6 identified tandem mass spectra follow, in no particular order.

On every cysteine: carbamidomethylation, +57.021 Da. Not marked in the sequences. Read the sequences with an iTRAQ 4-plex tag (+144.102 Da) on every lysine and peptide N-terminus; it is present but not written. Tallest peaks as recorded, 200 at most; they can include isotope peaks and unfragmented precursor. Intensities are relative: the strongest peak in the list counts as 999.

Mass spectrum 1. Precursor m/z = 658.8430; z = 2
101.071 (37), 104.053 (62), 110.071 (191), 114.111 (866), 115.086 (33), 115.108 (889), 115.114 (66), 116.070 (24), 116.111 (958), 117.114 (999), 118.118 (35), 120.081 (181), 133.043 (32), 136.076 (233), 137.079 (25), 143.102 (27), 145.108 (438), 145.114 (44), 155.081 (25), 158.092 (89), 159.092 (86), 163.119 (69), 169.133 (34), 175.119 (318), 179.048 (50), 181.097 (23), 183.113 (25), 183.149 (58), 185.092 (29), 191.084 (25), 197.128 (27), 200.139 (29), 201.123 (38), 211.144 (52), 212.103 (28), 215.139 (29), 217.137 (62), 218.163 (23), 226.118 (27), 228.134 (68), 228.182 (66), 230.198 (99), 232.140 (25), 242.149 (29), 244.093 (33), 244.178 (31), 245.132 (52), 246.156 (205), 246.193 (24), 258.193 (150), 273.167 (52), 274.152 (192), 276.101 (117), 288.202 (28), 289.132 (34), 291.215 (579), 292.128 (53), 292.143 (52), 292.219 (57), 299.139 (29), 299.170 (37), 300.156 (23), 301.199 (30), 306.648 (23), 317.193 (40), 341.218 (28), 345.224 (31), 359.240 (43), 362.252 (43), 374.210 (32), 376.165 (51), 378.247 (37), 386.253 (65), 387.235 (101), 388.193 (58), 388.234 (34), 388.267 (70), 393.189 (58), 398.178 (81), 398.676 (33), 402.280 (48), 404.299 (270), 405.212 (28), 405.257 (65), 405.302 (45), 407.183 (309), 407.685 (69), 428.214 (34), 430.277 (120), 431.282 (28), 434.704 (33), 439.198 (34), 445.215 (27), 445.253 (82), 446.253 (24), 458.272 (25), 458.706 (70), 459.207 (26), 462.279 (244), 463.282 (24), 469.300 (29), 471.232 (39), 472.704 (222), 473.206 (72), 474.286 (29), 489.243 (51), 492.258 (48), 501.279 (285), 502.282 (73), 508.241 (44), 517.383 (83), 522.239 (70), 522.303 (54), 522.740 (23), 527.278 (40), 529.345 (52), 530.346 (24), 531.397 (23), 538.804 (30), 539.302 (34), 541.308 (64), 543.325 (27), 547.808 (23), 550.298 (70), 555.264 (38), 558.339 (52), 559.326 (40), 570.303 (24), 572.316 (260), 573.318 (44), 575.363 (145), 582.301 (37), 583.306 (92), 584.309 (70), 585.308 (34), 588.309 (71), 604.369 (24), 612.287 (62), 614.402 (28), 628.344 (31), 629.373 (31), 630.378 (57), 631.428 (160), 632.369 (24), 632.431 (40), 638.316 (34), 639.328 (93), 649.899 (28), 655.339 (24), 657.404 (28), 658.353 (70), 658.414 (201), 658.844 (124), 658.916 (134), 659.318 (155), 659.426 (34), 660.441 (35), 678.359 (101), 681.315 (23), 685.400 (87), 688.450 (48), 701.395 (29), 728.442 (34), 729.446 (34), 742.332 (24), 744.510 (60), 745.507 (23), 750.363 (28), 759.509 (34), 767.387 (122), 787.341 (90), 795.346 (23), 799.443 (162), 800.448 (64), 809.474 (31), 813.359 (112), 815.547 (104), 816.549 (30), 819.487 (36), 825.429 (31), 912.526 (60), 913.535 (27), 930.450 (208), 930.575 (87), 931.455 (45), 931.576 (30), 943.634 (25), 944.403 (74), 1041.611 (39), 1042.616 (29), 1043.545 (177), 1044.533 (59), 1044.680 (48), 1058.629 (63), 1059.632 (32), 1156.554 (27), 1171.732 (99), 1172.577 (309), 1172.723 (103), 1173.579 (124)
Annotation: 175.119 = y_1, 393.189 = y_3, 492.258 = y_4, 639.328 = y_5, 767.387 = y_6, 930.450 = y_7, 1043.545 = y_8, 274.152 = b_1, 387.235 = b_2, 550.298 = b_3, 678.359 = b_4, 825.429 = b_5, 158.092 = y_1-NH3, 289.132 = y_2-NH3, 376.165 = y_3-NH3, 750.363 = y_6-NH3, 246.156 = a_1, 359.240 = a_2, 522.303 = a_3, 658.844 = prec²⁺, 405.212 = int(LYQ), 439.198 = int(YQF), 101.071 = immonium Q, 104.053 = immonium M, 120.081 = immonium F, 136.076 = immonium Y, 145.108 = whole tag, 114.111 = tag reporter, 115.108 = tag reporter, 115.114 = tag reporter, 116.111 = tag reporter, 117.114 = tag reporter, 118.118 = tag reporter isotope, 137.079 = immonium Y isotope, 931.455 = y_7 isotope
ID: ELYQFVSMR 99%
Protein match: Mitochondrial glutathione transporter SLC25A40 (Slc25a40, Q8BGP6)
Protein positions: 179-187
Measured neutral mass: 1315.671 Da

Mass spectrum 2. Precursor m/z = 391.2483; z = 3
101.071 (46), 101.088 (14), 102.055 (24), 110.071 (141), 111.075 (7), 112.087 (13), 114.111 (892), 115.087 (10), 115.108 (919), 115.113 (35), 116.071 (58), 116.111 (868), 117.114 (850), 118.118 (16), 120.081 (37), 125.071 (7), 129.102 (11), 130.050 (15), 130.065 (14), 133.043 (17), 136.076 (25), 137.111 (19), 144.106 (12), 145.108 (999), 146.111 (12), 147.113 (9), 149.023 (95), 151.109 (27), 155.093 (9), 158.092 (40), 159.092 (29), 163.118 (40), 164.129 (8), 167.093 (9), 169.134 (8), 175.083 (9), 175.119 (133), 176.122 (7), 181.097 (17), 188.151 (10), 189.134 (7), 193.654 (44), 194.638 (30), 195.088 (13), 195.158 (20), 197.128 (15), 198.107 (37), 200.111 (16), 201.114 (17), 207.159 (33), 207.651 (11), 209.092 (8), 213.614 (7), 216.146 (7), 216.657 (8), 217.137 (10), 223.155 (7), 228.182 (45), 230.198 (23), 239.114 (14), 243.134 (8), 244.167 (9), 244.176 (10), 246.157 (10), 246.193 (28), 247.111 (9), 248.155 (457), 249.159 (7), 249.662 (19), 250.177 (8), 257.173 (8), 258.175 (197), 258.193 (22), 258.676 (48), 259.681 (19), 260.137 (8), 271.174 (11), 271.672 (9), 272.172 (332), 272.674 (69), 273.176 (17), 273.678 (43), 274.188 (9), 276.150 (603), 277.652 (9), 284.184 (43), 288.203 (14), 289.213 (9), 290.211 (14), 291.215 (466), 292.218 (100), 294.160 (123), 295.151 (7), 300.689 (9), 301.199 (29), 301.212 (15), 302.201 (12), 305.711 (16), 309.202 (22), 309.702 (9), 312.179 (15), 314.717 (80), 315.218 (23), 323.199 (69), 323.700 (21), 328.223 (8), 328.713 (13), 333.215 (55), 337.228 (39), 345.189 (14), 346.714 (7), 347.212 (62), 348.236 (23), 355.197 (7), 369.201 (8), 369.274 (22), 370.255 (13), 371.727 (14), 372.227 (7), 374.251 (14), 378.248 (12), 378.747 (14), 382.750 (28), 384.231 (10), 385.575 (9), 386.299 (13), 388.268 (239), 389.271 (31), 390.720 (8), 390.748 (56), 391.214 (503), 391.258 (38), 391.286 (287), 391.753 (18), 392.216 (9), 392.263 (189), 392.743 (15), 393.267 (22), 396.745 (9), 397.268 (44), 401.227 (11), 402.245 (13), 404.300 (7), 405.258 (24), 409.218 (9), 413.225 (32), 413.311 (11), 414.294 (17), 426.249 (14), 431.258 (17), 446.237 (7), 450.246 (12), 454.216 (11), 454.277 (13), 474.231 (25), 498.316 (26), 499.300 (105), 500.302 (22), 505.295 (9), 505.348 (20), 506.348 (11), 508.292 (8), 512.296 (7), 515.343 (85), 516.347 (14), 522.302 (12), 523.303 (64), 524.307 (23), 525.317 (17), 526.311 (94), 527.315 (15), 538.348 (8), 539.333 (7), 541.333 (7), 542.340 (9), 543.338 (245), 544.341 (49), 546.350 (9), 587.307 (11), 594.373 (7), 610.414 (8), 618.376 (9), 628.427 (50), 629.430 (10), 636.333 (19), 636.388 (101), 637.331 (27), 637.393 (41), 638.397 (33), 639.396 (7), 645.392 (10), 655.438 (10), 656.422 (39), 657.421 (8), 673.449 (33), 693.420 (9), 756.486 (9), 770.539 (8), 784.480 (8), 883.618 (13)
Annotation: 291.215 = y_1, 388.268 = y_2, 194.638 = y_2²⁺, 301.212 = b_1, 151.109 = b_1²⁺, 414.294 = b_2, 207.651 = b_2²⁺, 543.338 = b_3, 272.172 = b_3²⁺, 656.422 = b_4, 328.713 = b_4²⁺, 784.480 = b_5, 274.188 = y_1-NH3, 370.255 = y_2-H2O, 498.316 = y_3-H2O, 499.300 = y_3-NH3, 397.268 = b_2-NH3, 526.311 = b_3-NH3, 384.231 = b_5-NH3²⁺, 386.299 = a_2, 515.343 = a_3, 628.427 = a_4, 756.486 = a_5, 385.575 = prec-NH3³⁺, 101.071 = immonium Q, 102.055 = immonium E, 112.087 = immonium R-NH3, 145.108 = whole tag, 114.111 = tag reporter, 115.108 = tag reporter, 115.113 = tag reporter, 116.111 = tag reporter, 117.114 = tag reporter, 118.118 = tag reporter isotope, 146.111 = whole tag isotope, 272.674 = b_3²⁺ isotope, 273.176 = b_3²⁺ 2nd isotope, 292.218 = y_1 isotope, 389.271 = y_2 isotope, 500.302 = y_3-NH3 isotope, 516.347 = a_3 isotope, 527.315 = b_3-NH3 isotope, 544.341 = b_3 isotope, 629.430 = a_4 isotope, 657.421 = b_4 isotope
ID: RIEIQPK 90%
Protein match: Coatomer subunit beta' (Copb2, O55029)
Protein positions: 460-466
Measured neutral mass: 1170.723 Da

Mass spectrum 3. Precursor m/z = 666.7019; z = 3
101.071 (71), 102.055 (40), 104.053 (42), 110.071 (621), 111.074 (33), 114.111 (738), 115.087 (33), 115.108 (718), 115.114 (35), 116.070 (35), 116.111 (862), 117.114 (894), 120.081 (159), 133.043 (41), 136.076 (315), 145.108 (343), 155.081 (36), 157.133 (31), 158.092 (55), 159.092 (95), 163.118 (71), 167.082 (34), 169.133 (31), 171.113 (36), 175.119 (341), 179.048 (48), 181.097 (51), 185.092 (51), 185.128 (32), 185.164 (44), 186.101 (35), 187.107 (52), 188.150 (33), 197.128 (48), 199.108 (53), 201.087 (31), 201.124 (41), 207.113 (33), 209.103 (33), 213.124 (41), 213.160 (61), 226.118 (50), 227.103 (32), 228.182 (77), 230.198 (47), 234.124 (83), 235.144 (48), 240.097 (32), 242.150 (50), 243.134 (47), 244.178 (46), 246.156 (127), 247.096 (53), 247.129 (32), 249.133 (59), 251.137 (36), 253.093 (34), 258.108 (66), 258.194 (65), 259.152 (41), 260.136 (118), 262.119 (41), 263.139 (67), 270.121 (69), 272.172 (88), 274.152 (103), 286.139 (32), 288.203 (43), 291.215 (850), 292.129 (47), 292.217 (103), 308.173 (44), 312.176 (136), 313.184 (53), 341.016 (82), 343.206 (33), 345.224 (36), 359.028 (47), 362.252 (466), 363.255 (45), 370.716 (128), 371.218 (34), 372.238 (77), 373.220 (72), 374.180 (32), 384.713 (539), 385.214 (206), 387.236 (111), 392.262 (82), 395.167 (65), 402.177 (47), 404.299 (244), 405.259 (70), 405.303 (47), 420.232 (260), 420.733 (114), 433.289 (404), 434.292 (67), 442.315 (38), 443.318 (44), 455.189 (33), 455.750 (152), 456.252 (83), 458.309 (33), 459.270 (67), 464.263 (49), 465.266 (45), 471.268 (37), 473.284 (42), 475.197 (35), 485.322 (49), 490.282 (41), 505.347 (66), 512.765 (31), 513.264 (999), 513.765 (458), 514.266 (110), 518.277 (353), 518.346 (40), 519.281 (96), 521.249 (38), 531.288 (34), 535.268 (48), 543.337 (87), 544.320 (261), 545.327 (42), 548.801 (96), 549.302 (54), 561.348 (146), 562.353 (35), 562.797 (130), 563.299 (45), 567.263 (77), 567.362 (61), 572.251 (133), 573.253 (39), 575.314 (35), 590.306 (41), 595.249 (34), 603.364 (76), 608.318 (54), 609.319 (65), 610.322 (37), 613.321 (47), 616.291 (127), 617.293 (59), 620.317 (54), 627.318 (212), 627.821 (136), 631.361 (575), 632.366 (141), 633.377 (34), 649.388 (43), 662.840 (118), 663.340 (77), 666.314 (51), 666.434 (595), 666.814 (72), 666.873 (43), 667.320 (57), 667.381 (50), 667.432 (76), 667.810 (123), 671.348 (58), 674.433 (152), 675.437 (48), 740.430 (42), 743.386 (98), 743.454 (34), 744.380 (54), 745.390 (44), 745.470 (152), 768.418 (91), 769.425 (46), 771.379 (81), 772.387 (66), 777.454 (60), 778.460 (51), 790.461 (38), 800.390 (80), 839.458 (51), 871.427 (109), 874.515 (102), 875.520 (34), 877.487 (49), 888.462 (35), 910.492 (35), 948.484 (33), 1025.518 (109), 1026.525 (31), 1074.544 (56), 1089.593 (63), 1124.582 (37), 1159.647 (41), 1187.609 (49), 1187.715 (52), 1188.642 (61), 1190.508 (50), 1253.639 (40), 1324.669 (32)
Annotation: 291.215 = y_1, 362.252 = y_2, 433.289 = y_3, 561.348 = y_4, 674.433 = y_5, 745.470 = y_6, 874.515 = y_7, 1159.647 = y_10, 274.152 = b_1, 387.236 = b_2, 518.277 = b_3, 631.361 = b_4, 768.418 = b_5, 384.713 = b_5²⁺, 839.458 = b_6, 420.232 = b_6²⁺, 910.492 = b_7, 455.750 = b_7²⁺, 1025.518 = b_8, 513.264 = b_8²⁺, 1124.582 = b_9, 562.797 = b_9²⁺, 1253.639 = b_10, 627.318 = b_10²⁺, 1324.669 = b_11, 662.840 = b_11²⁺, 345.224 = y_2-NH3, 543.337 = y_4-H2O, 544.320 = y_4-NH3, 246.156 = a_1, 490.282 = a_3, 603.364 = a_4, 740.430 = a_5, 157.133 = int(AL-CO), 185.128 = int(AL), 201.087 = int(EA), 209.103 = int(HA), 242.150 = int(LQ), 258.108 = int(AAD), 286.139 = int(ADV), 395.167 = int(HAAD), 101.071 = immonium Q, 102.055 = immonium E, 104.053 = immonium M, 110.071 = immonium H, 145.108 = whole tag, 114.111 = tag reporter, 115.108 = tag reporter, 115.114 = tag reporter, 116.111 = tag reporter, 117.114 = tag reporter, 111.074 = immonium H isotope, 292.217 = y_1 isotope, 363.255 = y_2 isotope, 385.214 = b_5²⁺ isotope, 420.733 = b_6²⁺ isotope, 434.292 = y_3 isotope, 456.252 = b_7²⁺ isotope, 513.765 = b_8²⁺ isotope, 514.266 = b_8²⁺ 2nd isotope, 519.281 = b_3 isotope, 545.327 = y_4-NH3 isotope, 562.353 = y_4 isotope, 563.299 = b_9²⁺ isotope, 627.821 = b_10²⁺ isotope, 632.366 = b_4 isotope, 663.340 = b_11²⁺ isotope, 675.437 = y_5 isotope, 769.425 = b_5 isotope, 875.520 = y_7 isotope, 1026.525 = b_8 isotope
ID: ELMLHAADVEALQAAK 99%
Protein match: Nucleoprotein TPR (Tpr, F6ZDS4)
Protein positions: 1159-1174
Measured neutral mass: 1997.084 Da

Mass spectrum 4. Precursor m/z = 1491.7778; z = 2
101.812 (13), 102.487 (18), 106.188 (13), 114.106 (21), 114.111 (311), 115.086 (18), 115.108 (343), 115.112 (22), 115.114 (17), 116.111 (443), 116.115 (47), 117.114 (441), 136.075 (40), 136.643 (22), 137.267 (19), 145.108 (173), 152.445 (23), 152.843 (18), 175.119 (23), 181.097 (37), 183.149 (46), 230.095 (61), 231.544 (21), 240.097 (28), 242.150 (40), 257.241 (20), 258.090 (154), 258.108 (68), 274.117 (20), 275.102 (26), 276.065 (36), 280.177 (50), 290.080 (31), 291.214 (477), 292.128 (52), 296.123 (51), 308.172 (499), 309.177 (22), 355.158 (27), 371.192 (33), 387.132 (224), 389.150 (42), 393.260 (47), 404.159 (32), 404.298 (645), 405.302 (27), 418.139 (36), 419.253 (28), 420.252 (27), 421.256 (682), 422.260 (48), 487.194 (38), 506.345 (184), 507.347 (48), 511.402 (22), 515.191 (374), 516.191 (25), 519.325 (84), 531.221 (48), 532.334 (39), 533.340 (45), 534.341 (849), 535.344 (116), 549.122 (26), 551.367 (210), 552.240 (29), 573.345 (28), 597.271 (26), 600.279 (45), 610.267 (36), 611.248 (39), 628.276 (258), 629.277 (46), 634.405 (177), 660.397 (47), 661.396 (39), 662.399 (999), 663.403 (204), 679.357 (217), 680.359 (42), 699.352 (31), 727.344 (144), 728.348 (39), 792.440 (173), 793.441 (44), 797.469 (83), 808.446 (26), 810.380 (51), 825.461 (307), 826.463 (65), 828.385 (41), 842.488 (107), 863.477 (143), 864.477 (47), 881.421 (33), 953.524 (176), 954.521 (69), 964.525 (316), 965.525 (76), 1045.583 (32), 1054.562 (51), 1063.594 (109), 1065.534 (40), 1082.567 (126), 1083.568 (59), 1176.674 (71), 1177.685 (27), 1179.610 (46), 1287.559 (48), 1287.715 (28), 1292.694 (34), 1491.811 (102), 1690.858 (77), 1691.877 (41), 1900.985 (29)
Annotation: 291.214 = y_1, 404.298 = y_2, 519.325 = y_3, 679.357 = y_4, 792.440 = y_5, 863.477 = y_6, 964.525 = y_7, 1063.594 = y_8, 1176.674 = y_9, 1690.858 = y_13, 1900.985 = y_15, 308.172 = b_1, 421.256 = b_2, 534.341 = b_3, 662.399 = b_4, 825.461 = b_5, 953.524 = b_6, 1082.567 = b_7, 1179.610 = b_8, 1292.694 = b_9, 1045.583 = y_8-H2O, 1287.715 = y_10-NH3, 1065.534 = b_7-NH3, 280.177 = a_1, 393.260 = a_2, 506.345 = a_3, 634.405 = a_4, 797.469 = a_5, 1054.562 = a_7, 230.095 = int(PC-CO), 240.097 = int(QE-H2O), 242.150 = int(LQ), 258.090 = int(PC), 258.108 = int(QE), 276.065 = int(CD), 290.080 = int(CE), 292.128 = int(QY), 355.158 = int(QEP), 371.192 = int(EQL), 387.132 = int(PCE), 389.150 = int(LCD), 418.139 = int(CEQ), 515.191 = int(PCEQ), 531.221 = int(CEQL), 597.271 = int(PIPCE), 628.276 = int(PCEQL), 727.344 = int(PCEQLV), 136.075 = immonium Y, 145.108 = whole tag, 114.106 = tag reporter, 114.111 = tag reporter, 115.108 = tag reporter, 115.112 = tag reporter, 115.114 = tag reporter, 116.111 = tag reporter, 116.115 = tag reporter, 117.114 = tag reporter, 309.177 = b_1 isotope, 405.302 = y_2 isotope, 422.260 = b_2 isotope, 507.347 = a_3 isotope, 516.191 = int(PCEQ) isotope, 535.344 = b_3 isotope, 629.277 = int(PCEQL) isotope, 663.403 = b_4 isotope, 680.359 = y_4 isotope, 728.348 = int(PCEQLV) isotope, 793.441 = y_5 isotope, 826.463 = b_5 isotope, 864.477 = y_6 isotope, 954.521 = b_6 isotope, 965.525 = y_7 isotope, 1083.568 = b_7 isotope, 1177.685 = y_9 isotope
ID: YLLQYQEPIPCEQLVTALCDIK 99%
Protein match: Proteasome subunit alpha type-4 (Psma4, Q9R1P0)
Protein positions: 97-118
Measured neutral mass: 2981.541 Da

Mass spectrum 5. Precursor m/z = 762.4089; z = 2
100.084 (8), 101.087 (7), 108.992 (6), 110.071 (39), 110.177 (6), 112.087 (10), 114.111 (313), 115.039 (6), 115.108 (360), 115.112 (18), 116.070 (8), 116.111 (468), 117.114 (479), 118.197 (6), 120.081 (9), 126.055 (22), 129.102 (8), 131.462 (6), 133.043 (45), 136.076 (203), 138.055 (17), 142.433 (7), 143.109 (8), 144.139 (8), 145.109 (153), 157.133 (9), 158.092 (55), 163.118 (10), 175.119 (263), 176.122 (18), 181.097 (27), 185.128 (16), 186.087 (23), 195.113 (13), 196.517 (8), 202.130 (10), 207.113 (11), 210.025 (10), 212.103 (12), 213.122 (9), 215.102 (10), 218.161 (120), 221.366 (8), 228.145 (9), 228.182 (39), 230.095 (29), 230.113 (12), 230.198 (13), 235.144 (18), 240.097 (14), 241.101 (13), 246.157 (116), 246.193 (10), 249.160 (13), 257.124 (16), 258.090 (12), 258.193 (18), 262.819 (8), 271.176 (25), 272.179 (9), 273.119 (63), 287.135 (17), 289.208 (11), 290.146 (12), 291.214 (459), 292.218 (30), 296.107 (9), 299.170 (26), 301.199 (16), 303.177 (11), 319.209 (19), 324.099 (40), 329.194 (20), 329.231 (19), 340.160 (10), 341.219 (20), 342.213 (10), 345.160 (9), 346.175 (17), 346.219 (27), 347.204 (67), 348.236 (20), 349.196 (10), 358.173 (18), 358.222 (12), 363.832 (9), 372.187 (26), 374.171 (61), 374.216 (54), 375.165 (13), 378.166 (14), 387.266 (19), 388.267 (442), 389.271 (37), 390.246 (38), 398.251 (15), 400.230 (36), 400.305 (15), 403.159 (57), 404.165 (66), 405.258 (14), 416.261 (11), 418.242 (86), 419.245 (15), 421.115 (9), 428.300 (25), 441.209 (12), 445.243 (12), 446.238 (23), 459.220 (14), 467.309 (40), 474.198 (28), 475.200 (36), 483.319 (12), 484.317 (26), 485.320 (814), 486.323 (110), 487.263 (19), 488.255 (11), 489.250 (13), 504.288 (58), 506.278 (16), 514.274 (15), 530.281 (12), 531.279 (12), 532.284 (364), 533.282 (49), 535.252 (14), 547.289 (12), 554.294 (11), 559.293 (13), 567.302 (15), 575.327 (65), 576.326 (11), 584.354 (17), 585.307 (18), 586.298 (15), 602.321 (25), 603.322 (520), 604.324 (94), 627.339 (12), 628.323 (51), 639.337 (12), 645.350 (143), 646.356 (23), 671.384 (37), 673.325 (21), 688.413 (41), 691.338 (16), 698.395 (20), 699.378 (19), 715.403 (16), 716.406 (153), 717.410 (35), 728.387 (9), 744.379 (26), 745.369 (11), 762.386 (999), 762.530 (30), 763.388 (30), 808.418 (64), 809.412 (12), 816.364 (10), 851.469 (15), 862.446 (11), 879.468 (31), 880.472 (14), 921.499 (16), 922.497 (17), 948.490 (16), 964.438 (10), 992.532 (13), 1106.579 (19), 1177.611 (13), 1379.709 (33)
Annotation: 291.214 = y_1, 388.267 = y_2, 485.320 = y_3, 645.350 = y_4, 808.418 = y_5, 921.499 = y_6, 992.532 = y_7, 1106.579 = y_8, 1177.611 = y_9, 246.157 = b_1, 347.204 = b_2, 418.242 = b_3, 532.284 = b_4, 603.322 = b_5, 716.406 = b_6, 879.468 = b_7, 467.309 = y_3-H2O, 627.339 = y_4-H2O, 628.323 = y_4-NH3, 488.255 = y_7-NH3²⁺, 329.194 = b_2-H2O, 400.230 = b_3-H2O, 514.274 = b_4-H2O, 585.307 = b_5-H2O, 586.298 = b_5-NH3, 698.395 = b_6-H2O, 699.378 = b_6-NH3, 862.446 = b_7-NH3, 218.161 = a_1, 319.209 = a_2, 390.246 = a_3, 504.288 = a_4, 575.327 = a_5, 688.413 = a_6, 851.469 = a_7, 157.133 = int(AI-CO), 158.092 = int(AN-CO), 185.128 = int(AI), 186.087 = int(AN), 195.113 = int(PP), 230.095 = int(CP-CO), 257.124 = int(ANA), 258.090 = int(CP), 287.135 = int(TAN), 296.107 = int(YC-CO), 299.170 = int(NAI), 324.099 = int(YC), 358.173 = int(TANA), 133.043 = immonium C(cam), 136.076 = immonium Y, 145.109 = whole tag, 114.111 = tag reporter, 115.108 = tag reporter, 115.112 = tag reporter, 116.111 = tag reporter, 117.114 = tag reporter, 292.218 = y_1 isotope, 389.271 = y_2 isotope, 419.245 = b_3 isotope, 486.323 = y_3 isotope, 576.326 = a_5 isotope, 604.324 = b_5 isotope, 646.356 = y_4 isotope, 717.410 = b_6 isotope, 880.472 = b_7 isotope, 922.497 = y_6 isotope
ID: TTANAIYCPPK 99%
Protein match: 26S proteasome non-ATPase regulatory subunit 11 (Psmd11, Q8BG32)
Protein positions: 195-205
Measured neutral mass: 1522.803 Da

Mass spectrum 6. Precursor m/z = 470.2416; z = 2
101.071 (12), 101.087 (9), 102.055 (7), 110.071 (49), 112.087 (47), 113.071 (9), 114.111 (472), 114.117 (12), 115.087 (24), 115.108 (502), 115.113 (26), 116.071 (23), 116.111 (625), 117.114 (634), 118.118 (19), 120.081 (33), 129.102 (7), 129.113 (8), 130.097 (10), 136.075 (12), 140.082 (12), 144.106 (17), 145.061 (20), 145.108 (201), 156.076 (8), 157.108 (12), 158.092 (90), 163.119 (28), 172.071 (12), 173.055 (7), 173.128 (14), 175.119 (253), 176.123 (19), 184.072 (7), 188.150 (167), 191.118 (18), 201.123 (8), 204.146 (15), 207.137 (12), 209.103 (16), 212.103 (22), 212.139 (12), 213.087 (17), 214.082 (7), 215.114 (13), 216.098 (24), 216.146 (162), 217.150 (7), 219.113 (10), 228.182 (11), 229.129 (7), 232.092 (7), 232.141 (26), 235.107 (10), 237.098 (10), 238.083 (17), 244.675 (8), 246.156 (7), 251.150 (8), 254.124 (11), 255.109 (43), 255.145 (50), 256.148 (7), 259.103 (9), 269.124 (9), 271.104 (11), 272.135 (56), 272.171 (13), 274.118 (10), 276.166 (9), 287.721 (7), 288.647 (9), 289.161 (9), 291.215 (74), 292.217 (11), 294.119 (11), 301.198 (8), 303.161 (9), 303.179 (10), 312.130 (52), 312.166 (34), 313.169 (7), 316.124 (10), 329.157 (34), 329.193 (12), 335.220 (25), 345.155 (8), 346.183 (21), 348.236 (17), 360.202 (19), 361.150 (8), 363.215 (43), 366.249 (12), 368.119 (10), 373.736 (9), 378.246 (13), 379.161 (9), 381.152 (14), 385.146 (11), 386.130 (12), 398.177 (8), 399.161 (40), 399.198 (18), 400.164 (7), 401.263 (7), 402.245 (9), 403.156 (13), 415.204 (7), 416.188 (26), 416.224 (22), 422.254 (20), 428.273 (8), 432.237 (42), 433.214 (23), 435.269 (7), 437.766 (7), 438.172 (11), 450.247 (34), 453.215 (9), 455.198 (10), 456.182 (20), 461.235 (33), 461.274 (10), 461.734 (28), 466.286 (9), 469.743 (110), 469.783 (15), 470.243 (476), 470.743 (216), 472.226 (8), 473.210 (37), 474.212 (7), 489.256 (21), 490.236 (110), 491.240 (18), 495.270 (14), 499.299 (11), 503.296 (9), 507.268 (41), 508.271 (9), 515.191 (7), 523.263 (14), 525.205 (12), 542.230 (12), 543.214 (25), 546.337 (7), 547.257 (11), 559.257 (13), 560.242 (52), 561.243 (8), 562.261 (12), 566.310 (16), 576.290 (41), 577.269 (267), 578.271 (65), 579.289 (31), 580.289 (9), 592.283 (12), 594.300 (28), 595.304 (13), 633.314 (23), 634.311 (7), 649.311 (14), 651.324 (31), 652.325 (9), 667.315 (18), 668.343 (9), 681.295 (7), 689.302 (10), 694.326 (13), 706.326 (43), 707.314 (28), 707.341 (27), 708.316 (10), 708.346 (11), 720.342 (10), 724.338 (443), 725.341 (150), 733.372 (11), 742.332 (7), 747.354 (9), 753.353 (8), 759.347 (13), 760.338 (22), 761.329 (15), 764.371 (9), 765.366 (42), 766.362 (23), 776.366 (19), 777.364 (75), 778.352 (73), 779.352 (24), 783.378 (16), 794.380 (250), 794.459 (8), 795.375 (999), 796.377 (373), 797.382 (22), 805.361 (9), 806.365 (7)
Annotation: 175.119 = y_1, 289.161 = y_2, 346.183 = y_3, 433.214 = y_4, 490.236 = y_5, 577.269 = y_6, 724.338 = y_7, 216.146 = b_1, 363.215 = b_2, 450.247 = b_3, 507.268 = b_4, 594.300 = b_5, 651.324 = b_6, 765.366 = b_7, 157.108 = y_1-H2O, 158.092 = y_1-NH3, 272.135 = y_2-NH3, 329.157 = y_3-NH3, 415.204 = y_4-H2O, 416.188 = y_4-NH3, 472.226 = y_5-H2O, 473.210 = y_5-NH3, 559.257 = y_6-H2O, 560.242 = y_6-NH3, 706.326 = y_7-H2O, 707.314 = y_7-NH3, 432.237 = b_3-H2O, 489.256 = b_4-H2O, 576.290 = b_5-H2O, 633.314 = b_6-H2O, 747.354 = b_7-H2O, 188.150 = a_1, 335.220 = a_2, 422.254 = a_3, 461.235 = prec-H2O²⁺, 470.243 = prec²⁺, 145.061 = int(SG), 172.071 = int(GN), 214.082 = int(SGS-H2O), 232.092 = int(SGS), 235.107 = int(FS), 259.103 = int(SGN), 316.124 = int(GSGN), 379.161 = int(FSGS), 112.087 = immonium R-NH3, 120.081 = immonium F, 129.113 = immonium R, 145.108 = whole tag, 114.111 = tag reporter, 114.117 = tag reporter, 115.108 = tag reporter, 115.113 = tag reporter, 116.111 = tag reporter, 117.114 = tag reporter, 118.118 = tag reporter isotope, 176.123 = y_1 isotope, 217.150 = b_1 isotope, 461.734 = prec-H2O²⁺ isotope, 470.743 = prec²⁺ isotope, 474.212 = y_5-NH3 isotope, 491.240 = y_5 isotope, 508.271 = b_4 isotope, 561.243 = y_6-NH3 isotope, 578.271 = y_6 isotope, 595.304 = b_5 isotope, 652.325 = b_6 isotope, 708.316 = y_7-NH3 isotope, 725.341 = y_7 isotope
ID: AFSGSGNR 99%
Protein match: Ubiquitin recognition factor in ER-associated degradation protein 1 (Ufd1, P70362)
Protein positions: 227-234
Measured neutral mass: 938.469 Da

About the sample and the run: This sample is of Mus musculus origin. The sample: material: sperm; itraq mix: Cmtm4 knockout and wild type. Proteolysis: trypsin. Data acquired on Q Exactive.